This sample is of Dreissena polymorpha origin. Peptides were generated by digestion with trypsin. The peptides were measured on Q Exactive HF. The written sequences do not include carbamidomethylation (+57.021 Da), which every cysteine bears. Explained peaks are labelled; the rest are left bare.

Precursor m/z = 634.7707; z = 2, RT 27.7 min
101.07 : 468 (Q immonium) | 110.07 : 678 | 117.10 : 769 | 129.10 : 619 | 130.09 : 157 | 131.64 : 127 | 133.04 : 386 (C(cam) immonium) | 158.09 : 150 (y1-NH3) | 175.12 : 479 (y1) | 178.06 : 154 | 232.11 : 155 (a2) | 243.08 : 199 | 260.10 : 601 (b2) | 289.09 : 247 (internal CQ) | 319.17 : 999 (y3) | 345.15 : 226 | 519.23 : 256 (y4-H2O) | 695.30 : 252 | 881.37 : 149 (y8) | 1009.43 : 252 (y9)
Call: VCQADGTW(+31.99)SGR
Certainty: probable
Mods: dioxidation on W8; Explained intensity: 57%; Backbone bonds with an ion: 4 of 10; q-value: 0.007